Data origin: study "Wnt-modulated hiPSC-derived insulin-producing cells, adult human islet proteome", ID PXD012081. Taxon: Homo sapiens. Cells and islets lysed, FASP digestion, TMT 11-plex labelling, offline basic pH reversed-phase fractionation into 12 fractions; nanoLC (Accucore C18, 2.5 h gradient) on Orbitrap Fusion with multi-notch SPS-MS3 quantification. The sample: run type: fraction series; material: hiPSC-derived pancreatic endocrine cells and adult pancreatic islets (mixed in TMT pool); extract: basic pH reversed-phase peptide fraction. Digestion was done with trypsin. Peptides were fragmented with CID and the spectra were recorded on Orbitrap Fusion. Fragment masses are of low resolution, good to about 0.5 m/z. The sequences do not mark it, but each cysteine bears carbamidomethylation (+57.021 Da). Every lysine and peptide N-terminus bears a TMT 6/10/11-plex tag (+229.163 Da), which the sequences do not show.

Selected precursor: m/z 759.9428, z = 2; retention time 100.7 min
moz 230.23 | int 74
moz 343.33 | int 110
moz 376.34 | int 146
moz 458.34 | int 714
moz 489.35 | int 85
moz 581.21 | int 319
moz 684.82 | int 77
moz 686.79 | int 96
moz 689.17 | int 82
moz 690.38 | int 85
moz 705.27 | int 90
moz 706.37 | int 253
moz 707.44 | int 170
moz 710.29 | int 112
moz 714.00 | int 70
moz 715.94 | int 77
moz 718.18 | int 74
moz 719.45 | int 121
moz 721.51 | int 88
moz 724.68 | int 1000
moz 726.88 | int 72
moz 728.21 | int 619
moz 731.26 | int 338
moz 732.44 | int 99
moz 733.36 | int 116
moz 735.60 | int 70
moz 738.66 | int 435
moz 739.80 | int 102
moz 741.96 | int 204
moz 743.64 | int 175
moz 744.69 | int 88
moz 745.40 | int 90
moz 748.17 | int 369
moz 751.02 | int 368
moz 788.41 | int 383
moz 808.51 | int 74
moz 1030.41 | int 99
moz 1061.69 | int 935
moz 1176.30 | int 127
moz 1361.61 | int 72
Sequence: IDDLSQEIK
Estimated probability: 90%
Modified residues: only the fixed ones
Elemental formula: C61[13C]8H117N13[15N]2O22
Calculated mass: 1517.8707 Da
Mass error: +0.2 ppm
Protein: Laminin subunit alpha-2 (LAMA2, P24043)
Position in protein: 1874-1882
Species: Homo sapiens
Observed mass: 1517.871 Da
Residues the ladder does not order: D3-E7
Assigned peaks:
ion	m/z
b(1)	343.33
y(1)	376.34
b(2)	458.34
y(2)	489.35
precursor-H2O(2+)	751.02
y(7)	1061.69